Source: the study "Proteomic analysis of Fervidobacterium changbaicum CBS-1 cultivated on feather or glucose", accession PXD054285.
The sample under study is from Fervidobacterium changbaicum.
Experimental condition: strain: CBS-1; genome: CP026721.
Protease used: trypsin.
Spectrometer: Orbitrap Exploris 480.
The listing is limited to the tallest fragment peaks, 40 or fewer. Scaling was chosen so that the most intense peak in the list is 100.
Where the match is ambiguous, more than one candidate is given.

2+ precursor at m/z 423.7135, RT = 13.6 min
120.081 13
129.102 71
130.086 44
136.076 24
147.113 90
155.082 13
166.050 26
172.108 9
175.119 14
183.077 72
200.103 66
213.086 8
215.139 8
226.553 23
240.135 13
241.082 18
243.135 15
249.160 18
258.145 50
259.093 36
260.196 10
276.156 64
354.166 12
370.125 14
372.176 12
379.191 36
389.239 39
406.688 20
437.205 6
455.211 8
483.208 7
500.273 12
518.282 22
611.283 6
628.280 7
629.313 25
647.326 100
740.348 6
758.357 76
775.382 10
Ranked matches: {"AQEEIEK": 0.99}
Modifications: none
Molecular formula: C35H59N9O15
Theoretical neutral mass: 845.4131 Da
Share of listed intensity explained: 79%
Bonds covered: 6 of 6
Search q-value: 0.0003
Protein's organism: Fervidobacterium changbaicum
Measured neutral mass: 845.412 Da
Assigned peaks:
- y1-H2O, 129.102
- y1-NH3, 130.086
- y1, 147.113
- a2, 172.108
- b2-NH3, 183.077
- b2, 200.103
- internal EI-CO, 215.139
- internal EE-H2O, 241.082
- internal EI, 243.135
- y2-H2O, 258.145
- internal EE, 259.093
- y2, 276.156
- internal EEI-H2O, 354.166
- internal EEI, 372.176
- y6-H2O(2+), 379.191
- y3, 389.239
- y4-H2O, 500.273
- y4, 518.282
- y5-H2O, 629.313
- y5, 647.326
- y6-NH3, 758.357
- y6, 775.382